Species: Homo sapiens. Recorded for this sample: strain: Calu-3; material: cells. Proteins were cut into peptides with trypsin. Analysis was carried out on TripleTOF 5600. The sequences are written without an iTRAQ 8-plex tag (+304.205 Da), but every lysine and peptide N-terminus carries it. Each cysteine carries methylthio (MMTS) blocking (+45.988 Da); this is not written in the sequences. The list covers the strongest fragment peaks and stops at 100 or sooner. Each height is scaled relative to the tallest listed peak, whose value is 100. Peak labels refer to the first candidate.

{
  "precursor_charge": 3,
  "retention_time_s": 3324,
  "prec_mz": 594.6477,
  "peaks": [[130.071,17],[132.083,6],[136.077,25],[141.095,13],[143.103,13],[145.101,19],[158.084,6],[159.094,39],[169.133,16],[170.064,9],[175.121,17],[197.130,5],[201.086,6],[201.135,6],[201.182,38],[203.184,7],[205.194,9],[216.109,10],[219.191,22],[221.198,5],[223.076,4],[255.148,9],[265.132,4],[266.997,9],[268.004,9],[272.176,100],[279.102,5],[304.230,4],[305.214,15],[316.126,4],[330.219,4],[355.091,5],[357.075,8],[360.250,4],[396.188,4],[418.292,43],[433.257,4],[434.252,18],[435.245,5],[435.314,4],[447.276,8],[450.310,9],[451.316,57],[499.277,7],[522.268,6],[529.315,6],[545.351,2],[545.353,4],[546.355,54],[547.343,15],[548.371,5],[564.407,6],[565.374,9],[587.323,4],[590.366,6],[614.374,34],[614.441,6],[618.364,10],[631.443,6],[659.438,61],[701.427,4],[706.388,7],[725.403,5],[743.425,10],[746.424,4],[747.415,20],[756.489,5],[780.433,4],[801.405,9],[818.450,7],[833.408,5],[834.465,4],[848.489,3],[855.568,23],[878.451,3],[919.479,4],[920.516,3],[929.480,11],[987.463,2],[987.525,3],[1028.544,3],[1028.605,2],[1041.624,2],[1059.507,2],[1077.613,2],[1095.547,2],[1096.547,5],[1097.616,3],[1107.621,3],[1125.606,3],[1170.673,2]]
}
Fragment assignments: 175.121: y1; 272.176: y2; 587.323: y5; 801.405: y7; 434.252: b1; 547.343: b2; 618.364: b3; 747.415: b4; 818.450: b5; 1096.547: b7; 255.148: y2-NH3; 136.077: Y immonium; 305.214: cleaved tag
Interpretation: EIAEAYDVLSDPR (0.99)
PTMs: only the fixed ones; Molecular formula: C71[13C]7H124N19[15N]O27; Calculated monoisotopic mass: 1780.9150 Da; Error: +3.5 ppm; Matched intensity: 25%; Neutral mass: 1780.921 Da